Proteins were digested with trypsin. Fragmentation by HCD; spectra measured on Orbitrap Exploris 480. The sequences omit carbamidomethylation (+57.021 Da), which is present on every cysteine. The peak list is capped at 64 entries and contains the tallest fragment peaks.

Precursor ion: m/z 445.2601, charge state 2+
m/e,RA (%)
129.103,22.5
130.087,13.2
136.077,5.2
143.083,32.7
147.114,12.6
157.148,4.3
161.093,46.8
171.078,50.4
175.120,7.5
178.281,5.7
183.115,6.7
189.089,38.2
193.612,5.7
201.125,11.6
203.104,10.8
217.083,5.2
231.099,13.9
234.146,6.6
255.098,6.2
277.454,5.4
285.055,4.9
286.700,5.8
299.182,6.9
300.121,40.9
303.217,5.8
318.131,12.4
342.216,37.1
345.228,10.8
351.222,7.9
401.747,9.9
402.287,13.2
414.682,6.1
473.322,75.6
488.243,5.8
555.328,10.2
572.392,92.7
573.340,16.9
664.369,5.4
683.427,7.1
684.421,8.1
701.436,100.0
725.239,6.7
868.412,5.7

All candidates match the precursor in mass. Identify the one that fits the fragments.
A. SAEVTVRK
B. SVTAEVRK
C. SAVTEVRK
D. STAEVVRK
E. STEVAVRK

E: STEVAVRK. Matched fragment ions of the b and y series: 5 for A, 5 for B, 5 for C, 8 for D and 12 for E.

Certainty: confident
Assignments: y1-H2O = 129.103, y1-NH3 = 130.087, y1 = 147.114, a2 = 161.093, b2-H2O = 171.078, b2 = 189.089, internal TE-CO = 203.104, internal TE = 231.099, y5^2+ = 286.700, b3-H2O = 300.121, y2 = 303.217, b3 = 318.131, y6-H2O^2+ = 342.216, y6^2+ = 351.222, y7^2+ = 401.747, y3 = 402.287, y4 = 473.322, b5 = 488.243, y5 = 572.392, y6-H2O = 683.427, y6 = 701.436